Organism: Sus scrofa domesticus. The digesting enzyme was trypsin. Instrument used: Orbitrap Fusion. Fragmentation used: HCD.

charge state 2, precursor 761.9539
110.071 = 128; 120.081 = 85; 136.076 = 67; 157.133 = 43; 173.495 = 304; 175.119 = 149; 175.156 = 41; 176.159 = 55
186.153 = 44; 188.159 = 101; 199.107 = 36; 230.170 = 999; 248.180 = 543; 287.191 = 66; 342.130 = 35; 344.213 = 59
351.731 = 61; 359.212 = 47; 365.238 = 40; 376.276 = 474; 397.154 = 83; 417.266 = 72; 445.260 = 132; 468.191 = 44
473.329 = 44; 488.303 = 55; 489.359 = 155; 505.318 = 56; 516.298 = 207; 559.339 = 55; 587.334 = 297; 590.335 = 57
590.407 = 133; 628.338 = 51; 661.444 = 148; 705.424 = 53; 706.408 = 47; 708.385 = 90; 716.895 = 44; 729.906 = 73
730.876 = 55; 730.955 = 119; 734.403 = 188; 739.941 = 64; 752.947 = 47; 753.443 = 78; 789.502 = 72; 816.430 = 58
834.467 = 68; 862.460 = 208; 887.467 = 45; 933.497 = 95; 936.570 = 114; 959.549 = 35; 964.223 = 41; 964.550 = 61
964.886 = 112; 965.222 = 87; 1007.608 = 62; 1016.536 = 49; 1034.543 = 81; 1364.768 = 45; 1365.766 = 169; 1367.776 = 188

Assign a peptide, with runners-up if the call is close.
[TMT6plex]-GGTAAFQATLK[TMT6plex] (confidence 0.99)

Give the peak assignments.
mz,ion
120.081,immonium F
230.170,cleaved tag
287.191,b1
344.213,b2
376.276,y1
417.266,a3
445.260,b3
488.303,a4
489.359,y2
516.298,b4
559.339,a5
587.334,b5
590.407,y3
661.444,y4
706.408,a6
734.403,b6
752.947,p-H2O++
753.443,p-NH3++
789.502,y5
834.467,a7
862.460,b7
933.497,b8
936.570,y6
1007.608,y7
1016.536,b9-H2O
1034.543,b9

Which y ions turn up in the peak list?
y1, y2, y3, y4, y5, y6 and y7.